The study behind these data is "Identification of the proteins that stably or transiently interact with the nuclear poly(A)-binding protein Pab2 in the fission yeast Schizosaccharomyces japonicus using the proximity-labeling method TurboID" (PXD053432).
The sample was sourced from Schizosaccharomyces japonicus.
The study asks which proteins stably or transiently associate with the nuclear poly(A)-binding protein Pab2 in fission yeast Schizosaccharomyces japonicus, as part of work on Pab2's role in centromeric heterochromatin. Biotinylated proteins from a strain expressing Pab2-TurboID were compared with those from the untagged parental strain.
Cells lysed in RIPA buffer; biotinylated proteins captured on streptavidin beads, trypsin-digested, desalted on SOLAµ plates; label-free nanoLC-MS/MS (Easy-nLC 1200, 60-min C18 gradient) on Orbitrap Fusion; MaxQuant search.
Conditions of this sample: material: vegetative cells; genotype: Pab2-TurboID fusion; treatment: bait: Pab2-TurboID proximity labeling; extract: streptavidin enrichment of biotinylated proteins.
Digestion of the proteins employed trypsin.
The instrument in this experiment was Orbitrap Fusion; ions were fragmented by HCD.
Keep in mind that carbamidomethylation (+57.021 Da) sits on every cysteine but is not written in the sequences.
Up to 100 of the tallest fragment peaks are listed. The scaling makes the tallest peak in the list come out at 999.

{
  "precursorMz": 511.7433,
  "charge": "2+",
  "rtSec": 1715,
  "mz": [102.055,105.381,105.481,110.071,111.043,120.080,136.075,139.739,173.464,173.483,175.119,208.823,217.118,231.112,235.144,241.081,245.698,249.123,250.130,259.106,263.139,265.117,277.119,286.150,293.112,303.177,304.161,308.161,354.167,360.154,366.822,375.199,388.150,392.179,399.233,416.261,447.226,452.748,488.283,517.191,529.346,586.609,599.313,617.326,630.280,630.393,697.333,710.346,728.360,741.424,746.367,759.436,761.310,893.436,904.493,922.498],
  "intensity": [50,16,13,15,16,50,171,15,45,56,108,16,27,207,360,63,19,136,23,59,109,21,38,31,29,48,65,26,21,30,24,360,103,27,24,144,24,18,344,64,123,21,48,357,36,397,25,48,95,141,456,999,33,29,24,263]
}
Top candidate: EFEELAER
Chance of being right: 99%
PTMs: none | Monoisotopic mass: 1021.4716 Da | Error: +0.4 ppm | Share of listed intensity explained: 40% | Cleavages seen: 7 of 7 | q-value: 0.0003 | Source protein: Uncharacterized protein (smp4, B6JWL2) | Location: 42-49 | Protein's organism: Schizosaccharomyces japonicus | Measured neutral mass: 1021.472 Da | Residues the ladder does not order: none
Labelled peaks:
y_1 175.12
y_2 304.16
y_3 375.20
y_4 488.28
y_5 617.33
y_6 746.37
y_7 893.44
y_7^2 447.23
b_2 277.12
y_2-H2O 286.15
y_5-H2O 599.31
y_6-H2O 728.36
b_2-H2O 259.11
b_3-H2O 388.15
b_4-H2O 517.19
b_5-H2O 630.28
a_1 102.06
a_2 249.12
immonium F 120.08
Apparently also in the isolation window: VYETIIQR/2 at m/z 511.29, with b_2 263.14, y_2 303.18, b_3 392.18, y_3 416.26, y_4 529.35, y_5 630.39, y_6 759.44, y_7 922.50